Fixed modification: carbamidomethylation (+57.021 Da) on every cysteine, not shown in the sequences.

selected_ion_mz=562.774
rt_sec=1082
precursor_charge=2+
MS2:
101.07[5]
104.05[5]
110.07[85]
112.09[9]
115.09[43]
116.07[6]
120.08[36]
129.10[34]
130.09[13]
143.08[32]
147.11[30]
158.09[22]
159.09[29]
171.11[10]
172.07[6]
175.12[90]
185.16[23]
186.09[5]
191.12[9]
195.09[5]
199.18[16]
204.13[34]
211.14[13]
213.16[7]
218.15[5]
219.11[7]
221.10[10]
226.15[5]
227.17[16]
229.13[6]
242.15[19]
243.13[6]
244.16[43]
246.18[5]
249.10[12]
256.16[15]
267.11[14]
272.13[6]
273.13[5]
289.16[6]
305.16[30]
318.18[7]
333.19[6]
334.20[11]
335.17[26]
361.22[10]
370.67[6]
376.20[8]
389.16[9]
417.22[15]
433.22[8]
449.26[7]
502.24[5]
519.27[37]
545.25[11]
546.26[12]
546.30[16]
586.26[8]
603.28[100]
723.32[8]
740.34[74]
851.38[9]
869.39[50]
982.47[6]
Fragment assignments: Q immonium (101.07), H immonium (110.07), R-17 immonium (112.09), a_1 (115.09), b_1 (143.08), y_1-17 (158.09), y_1 (175.12), int. HG (195.09), int. IE (243.13), int. EH-18 (249.10), b_2 (256.16), int. EH (267.11), y_2-17 (272.13), y_2 (289.16), y_6^2 (370.67), y_3 (417.22), y_4 (546.26), y_5-17 (586.26), y_5 (603.28), y_6-17 (723.32), y_6 (740.34), y_7-18 (851.38), y_7 (869.39), y_8 (982.47)
Putative peptide: [Carbamyl]-VIEHGEQNR
How sure: very strong, 99%
Alternative assignments: n/a
Formula: C45H73N17O17
Calculated mass: 1123.5370 Da
Intensity explained: 52%
Species: Homo sapiens
Stretches of unproven order: none

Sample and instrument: The sample derives from Homo sapiens. The digestion used trypsin. How were the ions fragmented? By HCD.